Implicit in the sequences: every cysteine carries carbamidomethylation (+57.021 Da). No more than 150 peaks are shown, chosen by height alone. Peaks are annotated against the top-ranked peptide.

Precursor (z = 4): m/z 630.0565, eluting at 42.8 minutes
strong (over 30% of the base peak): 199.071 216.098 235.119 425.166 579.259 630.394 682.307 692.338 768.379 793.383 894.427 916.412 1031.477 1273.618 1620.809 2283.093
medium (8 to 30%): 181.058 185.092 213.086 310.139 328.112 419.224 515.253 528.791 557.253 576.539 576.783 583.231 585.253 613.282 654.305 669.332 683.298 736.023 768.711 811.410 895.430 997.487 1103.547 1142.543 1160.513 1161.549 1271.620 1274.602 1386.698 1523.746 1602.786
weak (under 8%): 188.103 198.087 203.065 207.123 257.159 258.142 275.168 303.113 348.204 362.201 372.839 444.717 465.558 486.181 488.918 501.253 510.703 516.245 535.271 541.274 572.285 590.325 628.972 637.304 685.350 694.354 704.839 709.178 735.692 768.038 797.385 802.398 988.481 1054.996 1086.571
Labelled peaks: 216.098 [b2], 793.383 [y7], 1620.809 [y14], 692.338 [y6], 579.259 [y5], 894.427 [y8], 235.119 [internal PH], 1031.477 [y9], 199.071 [b2-NH3], 1273.618 [y11], 425.166 [internal PPDD], 1523.746 [y13], 583.231 [internal PPDDTG], 1160.513 [y10], 328.112 [internal PDD], 1602.786 [y14-H2O], 419.224 [y4], 213.086 [internal PD], 185.092 [internal PD-CO], 1386.698 [y12], 895.430 [y8 iso1], 557.253 [b11-H2O²⁺], 310.139 [internal PPD], 1142.543 [y10-H2O], 768.038 [y21³⁺], 207.123 [internal PH-CO], 685.350 [y12-NH3²⁺], 516.245 [y9²⁺], 590.325 [internal PHILE], 198.087 [b2-H2O], 735.692 [y20³⁺], 637.304 [y11²⁺], 486.181 [internal PDDTG], 348.204 [internal PHI], 988.481 [y18-NH3²⁺], 362.201 [y3], 188.103 [a2], 257.159 [y2-H2O], 275.168 [y2], 258.142 [y2-NH3], 802.398 [y14-NH3²⁺]
Ranked matches: {"TNPPDDTGVPHILEHTTLCGSQK": "99%"}
Modifications: only the fixed ones
Molecular formula: C106H169N31O38S
Mass error: +0.1 ppm
Residues whose order the peaks leave open: T1-N2, P4-V9, Q22-K23

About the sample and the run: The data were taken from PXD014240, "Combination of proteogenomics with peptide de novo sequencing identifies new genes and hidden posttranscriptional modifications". Species sampled: Sordaria macrospora. Experimental condition: strain: R19027 (wild type); genotype: wild type; genome: PRJNA391581; material: mycelium; time: 7 days; medium: BMM liquid medium; method: trypsin digestion, pH 8. Proteolysis was carried out with trypsin.